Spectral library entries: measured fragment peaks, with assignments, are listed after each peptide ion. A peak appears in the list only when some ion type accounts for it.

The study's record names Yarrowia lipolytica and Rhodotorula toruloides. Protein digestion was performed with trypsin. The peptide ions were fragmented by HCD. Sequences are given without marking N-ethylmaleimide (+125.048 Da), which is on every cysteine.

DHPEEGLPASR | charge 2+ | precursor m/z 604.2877
mass=110.071;height=27 [immonium H]
mass=175.119;height=14 [y1]
mass=199.107;height=14 [internal PE-CO]
mass=225.098;height=128 [a2]
mass=227.103;height=26 [internal PE]
mass=235.083;height=41 [b2-H2O]
mass=253.093;height=648 [b2]
mass=356.145;height=18 [internal PEE]
mass=413.215;height=15 [y4-NH3]
mass=430.241;height=76 [y4]
mass=469.240;height=10 [y9-H2O++]
mass=478.246;height=172 [y9++]
mass=479.189;height=12 [b4]
mass=526.253;height=15 [internal PEEGL]
mass=537.770;height=33 [y10-H2O++]
mass=543.329;height=10 [y5]
mass=546.776;height=55 [y10++]
mass=595.284;height=156 [prec-H2O++]
mass=595.777;height=24 [prec-NH3++]
mass=600.346;height=69 [y6]
mass=711.377;height=11 [y7-H2O]
mass=729.388;height=91 [y7]
mass=778.336;height=25 [b7]
mass=858.431;height=74 [y8]
mass=937.470;height=16 [y9-H2O]
mass=955.482;height=1000 [y9]
Match probability: 99%

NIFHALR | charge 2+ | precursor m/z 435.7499
mass=110.071;height=120 [immonium H]
mass=120.080;height=186 [immonium F]
mass=158.092;height=16 [y1-NH3]
mass=175.119;height=99 [y1]
mass=200.139;height=788 [a2]
mass=209.104;height=13 [internal HA]
mass=211.107;height=14 [b2-NH3]
mass=228.134;height=179 [b2]
mass=248.653;height=191 [y4++]
mass=257.139;height=19 [internal FH-CO]
mass=285.134;height=64 [internal FH]
mass=288.202;height=41 [y2]
mass=313.675;height=18 [y5-NH3++]
mass=322.187;height=289 [y5++]
mass=342.212;height=18 [y3-NH3]
mass=356.172;height=29 [internal FHA]
mass=359.240;height=225 [y3]
mass=375.206;height=22 [b3]
mass=378.728;height=73 [y6++]
mass=427.237;height=69 [prec-NH3++]
mass=469.255;height=19 [internal IFHA]
mass=479.271;height=22 [y4-NH3]
mass=496.298;height=459 [y4]
mass=643.365;height=1000 [y5]
Match probability: 99%

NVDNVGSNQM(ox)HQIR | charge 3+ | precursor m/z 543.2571
mass=110.071;height=49 [immonium H]
mass=175.118;height=58 [y1]
mass=186.122;height=668 [a2]
mass=214.118;height=173 [b2]
mass=230.076;height=141 [internal DN]
mass=329.145;height=116 [b3]
mass=416.263;height=62 [y3]
mass=515.248;height=71 [y8++]
mass=553.317;height=81 [y4]
mass=561.296;height=57 [y10-CH4SO++]
mass=593.291;height=189 [y10++]
mass=650.313;height=232 [y11++]
mass=675.828;height=196 [y12-CH4SO++]
mass=699.317;height=219 [y12-NH3++]
mass=707.827;height=1000 [y12++]
mass=757.372;height=48 [y13++]
mass=1022.514;height=92 [y9-CH4SO]
mass=1029.498;height=63 [y8]
mass=1086.510;height=148 [y9]
Match probability: 99%

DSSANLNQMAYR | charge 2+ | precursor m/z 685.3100
mass=338.182;height=304 [y2]
mass=343.123;height=272 [b4-H2O]
mass=409.221;height=212 [y3]
mass=668.318;height=591 [y5]
mass=782.363;height=1000 [y6]
mass=895.449;height=628 [y7]
mass=1009.486;height=856 [y8]
mass=1080.518;height=220 [y9]
Match probability: 99%

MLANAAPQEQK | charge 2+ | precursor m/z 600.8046
mass=147.112;height=27 [y1]
mass=186.087;height=77 [internal AN]
mass=217.137;height=891 [a2]
mass=226.118;height=38 [internal PQ]
mass=240.134;height=34 [internal AAP]
mass=245.131;height=395 [b2]
mass=257.124;height=113 [internal ANA]
mass=258.144;height=39 [y2-NH3]
mass=275.171;height=53 [y2]
mass=299.171;height=26 [internal LAN]
mass=316.169;height=125 [b3]
mass=328.162;height=34 [internal ANAA]
mass=355.161;height=64 [internal PQE]
mass=370.209;height=55 [internal LANA]
mass=386.203;height=46 [y7++]
mass=404.214;height=48 [y3]
mass=413.185;height=38 [b4-NH3]
mass=430.213;height=40 [b4]
mass=483.221;height=53 [internal PQEQ]
mass=484.221;height=80 [b5-NH3]
mass=501.247;height=93 [b5]
mass=532.277;height=31 [y4]
mass=555.258;height=46 [b6-NH3]
mass=572.286;height=36 [b6]
mass=611.311;height=46 [y5-H2O]
mass=629.325;height=1000 [y5]
mass=700.362;height=470 [y6]
mass=771.398;height=290 [y7]
mass=868.416;height=30 [y8-NH3]
mass=885.441;height=374 [y8]
mass=939.450;height=106 [y9-NH3]
mass=956.478;height=819 [y9]
mass=1069.560;height=75 [y10]
Match probability: 99%